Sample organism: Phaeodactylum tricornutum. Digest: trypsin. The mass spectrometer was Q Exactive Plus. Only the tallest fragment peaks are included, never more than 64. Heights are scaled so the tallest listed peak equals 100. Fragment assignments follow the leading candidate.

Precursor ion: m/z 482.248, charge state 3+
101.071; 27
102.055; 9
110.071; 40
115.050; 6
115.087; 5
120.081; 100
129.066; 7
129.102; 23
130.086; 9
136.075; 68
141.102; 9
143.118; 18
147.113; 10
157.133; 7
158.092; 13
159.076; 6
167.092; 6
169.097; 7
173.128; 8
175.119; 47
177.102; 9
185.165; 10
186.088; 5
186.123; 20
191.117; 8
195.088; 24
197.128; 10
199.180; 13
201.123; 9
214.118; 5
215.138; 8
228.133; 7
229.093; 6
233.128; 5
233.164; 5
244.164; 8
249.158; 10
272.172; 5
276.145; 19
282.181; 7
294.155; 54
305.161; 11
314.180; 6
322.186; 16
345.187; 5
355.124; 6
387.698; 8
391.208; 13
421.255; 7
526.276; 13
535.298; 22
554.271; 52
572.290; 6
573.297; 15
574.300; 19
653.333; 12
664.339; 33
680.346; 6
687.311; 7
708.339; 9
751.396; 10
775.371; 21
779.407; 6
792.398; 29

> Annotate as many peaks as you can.
175.119 = y1 +R, 322.186 = y2 +F, 421.255 = y3 +V, 535.298 = y4 +N, 664.339 = y5 +E, 792.398 = y6 +Q, 195.088 = b2 +HG, 294.155 = b3 +V, 391.208 = b4 +P, 554.271 = b5 +Y, 653.333 = b6 +V, 158.092 = y1-17, 305.161 = y2-17, 775.371 = y6-17, 387.698 = y6-18^2+, 276.145 = b3-18, 167.092 = a2, 526.276 = a5, 186.123 = internal NV-28, 197.128 = internal VP, 214.118 = internal NV, 228.133 = internal VQ, 101.071 = Imm-Q, 102.055 = Imm-E, 110.071 = Imm-H, 120.081 = Imm-F, 136.075 = Imm-Y

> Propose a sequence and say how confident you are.
HGVPYVQENVFR [0.99]

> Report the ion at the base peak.
You are looking at Imm-F at m/z 120.081, which corresponds to the immonium ion of phenylalanine.